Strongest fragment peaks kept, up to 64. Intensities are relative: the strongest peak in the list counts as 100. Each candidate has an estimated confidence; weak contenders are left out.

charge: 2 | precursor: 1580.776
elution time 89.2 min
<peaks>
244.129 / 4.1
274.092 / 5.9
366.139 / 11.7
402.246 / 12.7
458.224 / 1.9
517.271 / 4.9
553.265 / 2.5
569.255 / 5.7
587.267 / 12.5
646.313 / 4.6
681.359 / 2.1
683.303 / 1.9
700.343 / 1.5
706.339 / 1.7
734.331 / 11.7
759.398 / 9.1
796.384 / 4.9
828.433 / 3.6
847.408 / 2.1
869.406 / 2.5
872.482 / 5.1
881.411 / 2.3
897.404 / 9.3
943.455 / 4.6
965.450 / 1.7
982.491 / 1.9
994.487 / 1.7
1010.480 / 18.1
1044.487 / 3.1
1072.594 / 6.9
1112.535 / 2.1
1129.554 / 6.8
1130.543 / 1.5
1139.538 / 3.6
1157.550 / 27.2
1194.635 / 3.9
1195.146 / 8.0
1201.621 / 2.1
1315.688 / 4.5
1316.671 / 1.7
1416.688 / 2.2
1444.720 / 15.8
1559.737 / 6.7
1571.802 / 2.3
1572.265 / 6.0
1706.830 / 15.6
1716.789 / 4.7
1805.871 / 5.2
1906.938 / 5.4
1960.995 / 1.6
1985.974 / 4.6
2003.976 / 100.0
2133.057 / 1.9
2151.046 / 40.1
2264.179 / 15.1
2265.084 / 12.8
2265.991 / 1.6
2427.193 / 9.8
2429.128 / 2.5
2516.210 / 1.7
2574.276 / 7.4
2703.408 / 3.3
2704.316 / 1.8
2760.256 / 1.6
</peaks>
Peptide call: DVDKEFYLFPTVFDENESLLLEDNIR
Assignment confidence: confident, 99%
Modified residues: none | Formula: C144H214N32O48 | Share of listed intensity explained: 81% | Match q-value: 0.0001 | Taxon: Homo sapiens | Precursor neutral mass: 3159.537 Da | Order taken from the database: D1-K4, S18-L19, N24-R26
Assignments: DK internal 244.13; y3 402.25; b4 458.22; y4 517.27; EFYL internal 553.27; b5-H2O 569.26; b5 587.27; y5 646.31; a6 706.34; b6 734.33; y6 759.40; a7 869.41; y7 872.48; b7 897.40; a8 982.49; b8 1010.48; y9 1072.59; a9 1129.55; b9-H2O 1139.54; b9 1157.55; y10 1201.62; y11 1315.69; y12 1444.72; y13 1559.74; precursor-NH3++ 1572.27; y14 1706.83; b14 1716.79; y15 1805.87; y16 1906.94; y17-H2O 1985.97; y17 2003.98; y18-H2O 2133.06; y18 2151.05; y19 2264.18; y20 2427.19; y21 2574.28

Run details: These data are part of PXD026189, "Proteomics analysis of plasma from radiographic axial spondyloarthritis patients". The sample analysed here came from Homo sapiens. Sample details: material: depleted plasma; treatment: adalimumab; clinical group: axial spondyloarthritis, non-responder. Protease: trypsin. For these measurements the instrument was Q Exactive HF.